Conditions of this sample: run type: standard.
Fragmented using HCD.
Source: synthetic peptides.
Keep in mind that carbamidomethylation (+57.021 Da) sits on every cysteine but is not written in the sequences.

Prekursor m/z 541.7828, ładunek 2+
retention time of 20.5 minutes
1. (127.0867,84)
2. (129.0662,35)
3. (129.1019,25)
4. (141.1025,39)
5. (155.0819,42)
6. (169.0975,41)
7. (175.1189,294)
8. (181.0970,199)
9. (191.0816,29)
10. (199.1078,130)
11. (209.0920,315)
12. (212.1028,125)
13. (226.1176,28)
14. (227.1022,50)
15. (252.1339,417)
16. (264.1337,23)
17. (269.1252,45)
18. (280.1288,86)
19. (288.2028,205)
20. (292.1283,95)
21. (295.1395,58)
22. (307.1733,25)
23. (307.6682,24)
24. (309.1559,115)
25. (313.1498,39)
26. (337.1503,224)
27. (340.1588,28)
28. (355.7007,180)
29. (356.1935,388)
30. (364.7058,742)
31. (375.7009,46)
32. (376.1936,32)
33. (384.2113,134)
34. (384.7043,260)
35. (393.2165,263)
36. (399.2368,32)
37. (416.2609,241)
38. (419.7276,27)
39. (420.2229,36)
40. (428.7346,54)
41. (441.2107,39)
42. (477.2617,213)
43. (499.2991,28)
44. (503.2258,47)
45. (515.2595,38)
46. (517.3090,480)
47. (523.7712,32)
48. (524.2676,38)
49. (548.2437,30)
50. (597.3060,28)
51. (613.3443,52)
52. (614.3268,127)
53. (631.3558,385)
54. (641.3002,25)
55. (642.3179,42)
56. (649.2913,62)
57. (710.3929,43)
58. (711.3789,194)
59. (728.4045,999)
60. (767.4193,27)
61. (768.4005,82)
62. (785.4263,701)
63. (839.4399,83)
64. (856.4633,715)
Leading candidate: EPAGPNTQIR
Probability: 0.99
Modified residues: none; Formula: C45H75N15O16; Explained intensity: 87%; Backbone bonds with an ion: 9 of 9; Observed mass: 1081.551 Da
Matched peaks: 127.09 (internal GP-CO), 129.07 (internal AG), 141.10 (internal PA-CO), 155.08 (internal GP), 169.10 (internal PA), 175.12 (y1), 199.11 (a2), 209.09 (b2-H2O), 212.10 (internal PN), 226.12 (internal PAG), 227.10 (b2), 269.13 (internal GPN), 280.13 (b3-H2O), 288.20 (y2), 295.14 (internal PNT-H2O), 307.17 (y5-H2O++), 307.67 (y5-NH3++), 313.15 (internal PNT), 337.15 (b4-H2O), 340.16 (internal AGPN), 355.70 (y6-H2O++), 356.19 (y6-NH3++), 364.71 (y6++), 384.21 (y7-H2O++), 384.70 (y7-NH3++), 393.22 (y7++), 399.24 (y3-NH3), 416.26 (y3), 419.73 (y8-H2O++), 420.22 (y8-NH3++), 428.73 (y8++), 441.21 (internal PNTQ), 477.26 (y9++), 499.30 (y4-H2O), 517.31 (y4), 548.24 (b6-H2O), 613.34 (y5-H2O), 614.33 (y5-NH3), 631.36 (y5), 649.29 (b7-H2O), 710.39 (y6-H2O), 711.38 (y6-NH3), 728.40 (y6), 767.42 (y7-H2O), 768.40 (y7-NH3), 785.43 (y7), 839.44 (y8-NH3), 856.46 (y8)